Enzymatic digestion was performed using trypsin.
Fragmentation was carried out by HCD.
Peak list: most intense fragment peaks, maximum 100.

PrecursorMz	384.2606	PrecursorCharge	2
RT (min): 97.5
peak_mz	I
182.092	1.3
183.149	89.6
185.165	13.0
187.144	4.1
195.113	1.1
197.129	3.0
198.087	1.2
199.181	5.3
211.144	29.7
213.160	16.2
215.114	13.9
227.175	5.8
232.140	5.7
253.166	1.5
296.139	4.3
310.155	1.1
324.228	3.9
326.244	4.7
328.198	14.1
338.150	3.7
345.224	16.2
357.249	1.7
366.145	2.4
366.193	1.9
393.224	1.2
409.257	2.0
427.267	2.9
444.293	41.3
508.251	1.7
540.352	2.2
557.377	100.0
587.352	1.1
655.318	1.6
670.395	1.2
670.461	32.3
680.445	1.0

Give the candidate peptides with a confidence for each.
PIIVIGR
Certainty: 0.99
Runners-up: none

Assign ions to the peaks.
183.149 (a2), 185.165 (internal IV-CO), 199.181 (internal II-CO), 211.144 (b2), 213.160 (internal IV), 215.114 (y2-NH3), 227.175 (internal II), 232.140 (y2), 324.228 (b3), 326.244 (internal IIV), 328.198 (y3-NH3), 345.224 (y3), 427.267 (y4-NH3), 444.293 (y4), 540.352 (y5-NH3), 557.377 (y5), 670.461 (y6)

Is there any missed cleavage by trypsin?
Count: 0.